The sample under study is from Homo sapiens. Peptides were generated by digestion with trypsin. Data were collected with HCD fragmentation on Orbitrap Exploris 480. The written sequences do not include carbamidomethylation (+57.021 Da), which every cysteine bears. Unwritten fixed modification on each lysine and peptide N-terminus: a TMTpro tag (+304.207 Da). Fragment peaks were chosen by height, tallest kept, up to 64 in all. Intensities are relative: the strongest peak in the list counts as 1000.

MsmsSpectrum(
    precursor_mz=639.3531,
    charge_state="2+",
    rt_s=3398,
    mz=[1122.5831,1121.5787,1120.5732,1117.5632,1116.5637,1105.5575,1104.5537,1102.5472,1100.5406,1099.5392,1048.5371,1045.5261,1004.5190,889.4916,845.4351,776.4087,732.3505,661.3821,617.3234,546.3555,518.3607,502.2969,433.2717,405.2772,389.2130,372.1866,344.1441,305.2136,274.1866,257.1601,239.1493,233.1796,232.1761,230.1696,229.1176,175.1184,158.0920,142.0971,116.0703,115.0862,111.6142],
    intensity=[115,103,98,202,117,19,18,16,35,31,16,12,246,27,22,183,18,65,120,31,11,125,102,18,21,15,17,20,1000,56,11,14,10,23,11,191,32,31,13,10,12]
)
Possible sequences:
  QIDDIDVR, 99%
Explained intensity: 72% | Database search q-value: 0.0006 | Residues whose order the peaks leave open: none
Explained peaks:
  158.09 y1-NH3
  175.12 y1
  229.12 int. ID
  257.16 y2-NH3
  274.19 y2
  305.21 whole tag
  344.14 int. IDD
  372.19 y3-NH3
  389.21 y3
  405.28 a1
  433.27 b1
  502.30 y4
  518.36 a2
  546.36 b2
  617.32 y5
  661.38 b3
  732.35 y6
  776.41 b4
  845.44 y7
  889.49 b5
  1004.52 b6